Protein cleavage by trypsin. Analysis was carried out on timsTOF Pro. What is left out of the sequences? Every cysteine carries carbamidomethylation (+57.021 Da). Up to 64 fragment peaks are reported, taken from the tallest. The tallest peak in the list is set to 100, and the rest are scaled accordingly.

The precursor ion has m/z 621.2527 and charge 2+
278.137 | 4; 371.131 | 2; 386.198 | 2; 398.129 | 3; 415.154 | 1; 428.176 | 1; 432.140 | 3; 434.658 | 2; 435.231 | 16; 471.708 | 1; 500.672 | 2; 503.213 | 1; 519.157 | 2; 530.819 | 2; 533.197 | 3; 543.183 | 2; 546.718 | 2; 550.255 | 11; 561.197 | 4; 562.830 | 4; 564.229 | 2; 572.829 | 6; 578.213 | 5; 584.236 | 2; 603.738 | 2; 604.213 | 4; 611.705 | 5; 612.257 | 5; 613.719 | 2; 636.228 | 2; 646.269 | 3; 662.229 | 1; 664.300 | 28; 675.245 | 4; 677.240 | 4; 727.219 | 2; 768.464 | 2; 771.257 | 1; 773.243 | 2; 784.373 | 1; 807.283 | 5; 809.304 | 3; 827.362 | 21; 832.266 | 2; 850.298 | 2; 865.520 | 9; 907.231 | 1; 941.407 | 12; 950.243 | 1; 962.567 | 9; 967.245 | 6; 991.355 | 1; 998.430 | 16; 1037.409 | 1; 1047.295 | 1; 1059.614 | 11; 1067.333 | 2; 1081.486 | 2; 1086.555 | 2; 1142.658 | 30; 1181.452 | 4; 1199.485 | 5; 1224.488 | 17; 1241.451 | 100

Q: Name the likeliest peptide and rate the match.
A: GGEGNYNDPYR
Conf.: firm, 99%

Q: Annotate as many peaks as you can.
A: 435.23 -> y3 | 550.26 -> y4 | 664.30 -> y5 | 827.36 -> y6 | 941.41 -> y7 | 998.43 -> y8 | 415.15 -> b5 | 578.21 -> b6 | 807.28 -> b8 | 584.24 -> y10-NH3++ | 398.13 -> b5-NH3 | 612.26 -> parent-H2O++